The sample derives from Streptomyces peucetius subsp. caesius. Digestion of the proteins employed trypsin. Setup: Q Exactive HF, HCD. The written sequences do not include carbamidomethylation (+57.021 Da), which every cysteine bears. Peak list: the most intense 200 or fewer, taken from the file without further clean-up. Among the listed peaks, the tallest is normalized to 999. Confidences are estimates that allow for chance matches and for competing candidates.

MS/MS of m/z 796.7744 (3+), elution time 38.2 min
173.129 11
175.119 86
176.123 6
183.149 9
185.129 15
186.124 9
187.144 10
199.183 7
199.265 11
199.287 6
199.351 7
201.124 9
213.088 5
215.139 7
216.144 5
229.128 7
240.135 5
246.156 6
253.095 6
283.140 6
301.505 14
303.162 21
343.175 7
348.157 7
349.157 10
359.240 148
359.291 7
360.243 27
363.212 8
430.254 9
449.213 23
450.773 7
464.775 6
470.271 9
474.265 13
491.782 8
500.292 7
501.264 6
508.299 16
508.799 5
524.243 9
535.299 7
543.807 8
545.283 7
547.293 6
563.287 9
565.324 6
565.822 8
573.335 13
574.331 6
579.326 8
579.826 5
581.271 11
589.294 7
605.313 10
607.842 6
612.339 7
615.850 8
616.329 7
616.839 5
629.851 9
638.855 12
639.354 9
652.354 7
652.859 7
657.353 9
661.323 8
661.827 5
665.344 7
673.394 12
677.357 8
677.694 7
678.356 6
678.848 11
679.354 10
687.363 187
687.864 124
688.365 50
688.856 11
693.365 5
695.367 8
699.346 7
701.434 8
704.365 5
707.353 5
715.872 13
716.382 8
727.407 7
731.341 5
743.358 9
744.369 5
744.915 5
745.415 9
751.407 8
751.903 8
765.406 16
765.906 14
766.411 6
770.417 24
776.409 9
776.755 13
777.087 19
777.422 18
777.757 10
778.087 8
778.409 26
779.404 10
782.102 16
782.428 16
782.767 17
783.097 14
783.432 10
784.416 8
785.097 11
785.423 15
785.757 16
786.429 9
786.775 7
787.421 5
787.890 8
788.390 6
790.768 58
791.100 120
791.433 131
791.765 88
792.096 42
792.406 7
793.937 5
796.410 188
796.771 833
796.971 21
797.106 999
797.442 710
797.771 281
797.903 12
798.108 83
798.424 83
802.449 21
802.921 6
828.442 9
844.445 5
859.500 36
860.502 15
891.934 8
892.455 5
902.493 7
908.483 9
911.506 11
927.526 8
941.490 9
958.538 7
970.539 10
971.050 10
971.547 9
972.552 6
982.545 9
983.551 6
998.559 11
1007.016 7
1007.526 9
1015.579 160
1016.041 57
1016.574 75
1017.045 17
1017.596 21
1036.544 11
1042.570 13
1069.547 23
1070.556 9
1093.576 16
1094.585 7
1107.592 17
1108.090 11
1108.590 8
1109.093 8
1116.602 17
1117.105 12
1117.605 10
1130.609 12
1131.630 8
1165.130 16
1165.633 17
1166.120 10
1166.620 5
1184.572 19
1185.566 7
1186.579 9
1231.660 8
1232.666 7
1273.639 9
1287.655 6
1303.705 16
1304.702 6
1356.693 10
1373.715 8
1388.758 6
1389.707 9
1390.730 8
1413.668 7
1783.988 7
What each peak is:
y1 175.12
y1+i 176.12
internal LA 185.13
y2-NH3 229.13
y2 246.16
b4^2 303.16
b5-NH3^2 343.18
y3 359.24
y3+i 360.24
y8^2 430.25
b3 449.21
b7^2 464.78
y4 474.27
b8-NH3^2 491.78
b8^2 500.29
y10^2 508.30
y10^2+i 508.80
b9-NH3^2 535.30
b9^2 543.81
y11^2 565.82
y5 573.34
b10^2 579.33
b10^2+i 579.83
b4 605.31
y12^2 616.33
b11^2 629.85
b12-NH3^2 678.85
b12-NH3^2+i 679.35
b12^2 687.36
b12^2+i 687.86
b12^2+2i 688.37
y14^2 695.37
y6 701.43
b13-NH3^2 707.35
b13^2 715.87
b14^2 765.41
b14^2+i 765.91
b14^2+2i 766.41
y16^2 787.42
prec-H2O^3 790.77
prec-NH3^3 791.10
prec-NH3^3+i 791.43
prec-NH3^3+2i 791.77
prec-NH3^3+3i 792.10
prec^3 796.77
prec^3+i 797.11
prec^3+2i 797.44
prec^3+3i 797.77
b6-NH3 798.42
b16^2 844.45
y8 859.50
y8+i 860.50
b17^2 908.48
b7-NH3 911.51
y19^2 970.54
y19^2+i 971.05
y19^2+2i 971.55
b8-NH3 982.55
b8-NH3+i 983.55
y10-NH3 998.56
b19-NH3^2 1007.02
b19-NH3^2+i 1007.53
y10 1015.58
y10+i 1016.57
b21^2 1107.59
b21^2+i 1108.09
b21^2+2i 1108.59
b21^2+3i 1109.09
y21^2 1116.60
y21^2+i 1117.11
y21^2+2i 1117.61
y11 1130.61
y12 1231.66
y12+i 1232.67
b12-NH3 1356.69
b12 1373.72
y14 1389.71
y18 1783.99
Ranking:
* RYERPLLASATDGVGTKVDIAR, probability 99%
Modified residues: none
Chemical formula: C103H174N32O33
Backbone bonds with an ion: 18 of 21
Organism: Streptomyces peucetius
Order taken from the database: Y2-E3, P5-L6, G15-T16